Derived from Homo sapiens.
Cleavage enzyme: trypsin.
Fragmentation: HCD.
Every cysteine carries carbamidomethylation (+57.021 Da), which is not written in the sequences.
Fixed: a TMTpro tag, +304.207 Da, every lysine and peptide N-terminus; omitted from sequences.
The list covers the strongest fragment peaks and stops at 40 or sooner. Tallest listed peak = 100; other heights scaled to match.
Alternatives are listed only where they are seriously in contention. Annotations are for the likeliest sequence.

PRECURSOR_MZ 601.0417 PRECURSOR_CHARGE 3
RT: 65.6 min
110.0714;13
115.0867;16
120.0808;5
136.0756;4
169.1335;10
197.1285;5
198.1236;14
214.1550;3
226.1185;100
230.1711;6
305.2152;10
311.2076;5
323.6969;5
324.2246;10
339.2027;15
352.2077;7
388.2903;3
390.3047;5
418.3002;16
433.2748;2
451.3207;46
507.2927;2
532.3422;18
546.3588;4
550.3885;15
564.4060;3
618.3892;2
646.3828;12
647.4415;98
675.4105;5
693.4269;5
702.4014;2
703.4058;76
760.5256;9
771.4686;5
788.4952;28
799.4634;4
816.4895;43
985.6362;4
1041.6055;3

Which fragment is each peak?
451.3207 -> y_1+, 550.3885 -> y_2+, 647.4415 -> y_3+, 324.2246 -> y_3++, 760.5256 -> y_4+, 985.6362 -> y_6+, 418.3002 -> b_1+, 532.3422 -> b_2+, 646.3828 -> b_3+, 703.4058 -> b_4+, 816.4895 -> b_5+, 1041.6055 -> b_7+, 799.4634 -> b_5-NH3+, 390.3047 -> a_1+, 618.3892 -> a_3+, 675.4105 -> a_4+, 788.4952 -> a_5+, 169.1335 -> int. PV-CO, 197.1285 -> int. PV, 198.1236 -> int. PQ-CO, 226.1185 -> int. PQ, 339.2027 -> int. IPQ, 305.2152 -> whole tag

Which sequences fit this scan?
1. LNNGIPQIPVK 0.90

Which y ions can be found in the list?
y1, y2, y3, y4 and y6.